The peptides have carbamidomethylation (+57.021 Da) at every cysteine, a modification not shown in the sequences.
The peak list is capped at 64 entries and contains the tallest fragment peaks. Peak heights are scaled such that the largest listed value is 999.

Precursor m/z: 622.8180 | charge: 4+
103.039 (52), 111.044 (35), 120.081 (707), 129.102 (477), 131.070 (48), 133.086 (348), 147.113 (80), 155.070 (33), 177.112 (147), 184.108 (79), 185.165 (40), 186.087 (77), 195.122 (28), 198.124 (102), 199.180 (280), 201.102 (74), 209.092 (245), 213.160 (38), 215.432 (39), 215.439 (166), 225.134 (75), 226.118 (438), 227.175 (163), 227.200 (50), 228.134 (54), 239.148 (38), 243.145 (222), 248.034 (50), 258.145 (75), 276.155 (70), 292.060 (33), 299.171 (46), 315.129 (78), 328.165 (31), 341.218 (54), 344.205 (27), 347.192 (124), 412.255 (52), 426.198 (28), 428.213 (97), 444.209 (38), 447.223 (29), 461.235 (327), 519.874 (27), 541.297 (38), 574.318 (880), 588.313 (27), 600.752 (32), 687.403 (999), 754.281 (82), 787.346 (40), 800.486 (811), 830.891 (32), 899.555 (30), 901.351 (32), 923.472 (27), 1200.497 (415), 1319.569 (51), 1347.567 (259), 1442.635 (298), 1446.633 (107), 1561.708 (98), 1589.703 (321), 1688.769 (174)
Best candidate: NKPTFTPHMDTGDFVIIINAEK (confident)
PTMs: none | Error: -1.6 ppm | Matched intensity: 73% | Backbone bonds with an ion: 12 of 21 | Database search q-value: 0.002 | Source protein: Large ribosomal subunit protein uL13 (rplM, P73294) | Position in protein: 41-62 | Order taken from the database: N1-K2, P3-F5, T6-H8, M9-D13
Peak annotations:
ion	m/z
y1	147.113
y2	276.155
y3	347.192
y4	461.235
y5	574.318
y6	687.403
y6^2	344.205
y7	800.486
y8	899.555
b2	243.145
b5	588.313
b8	923.472
b13	1442.635
b14	1589.703
b15	1688.769
y1-H2O	129.102
y2-H2O	258.145
y4-NH3	444.209
b2-H2O	225.134
b2-NH3	226.118
a14	1561.708
int. VI-CO	185.165
int. NA	186.087
int. II-CO	199.180
int. VI	213.160
int. II	227.175
int. IN	228.134
int. INA	299.171
int. NAE	315.129
int. IIN	341.218
int. IINA	412.255
int. INAE	428.213
int. PTFT	447.223
immonium F	120.081

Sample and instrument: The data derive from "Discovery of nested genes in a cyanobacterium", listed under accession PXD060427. Organism: Synechocystis sp. PCC 6803. The study combined ribosome profiling and deep proteomics to identify nested genes in the cyanobacterium Synechocystis sp. PCC 6803. FLAG-tagged proteins, including nested-gene products and their host-gene products, with sfGFP-FLAG as control, were expressed from a rhamnose-inducible plasmid and subjected to anti-FLAG co-immunoprecipitation in triplicate. Experimental condition: strain: PCC 6803 wild type; material: cells; genotype: wild type carrying rhamnose-inducible FLAG-tagged protein plasmid; medium: CD medium, high-density cultivation; time: 24 h after rhamnose induction; extract: anti-FLAG co-immunoprecipitation eluate. Cleavage enzyme: trypsin. Data acquired on Q Exactive HF. The software merged each recognised isotope cluster into one peak at charge 1.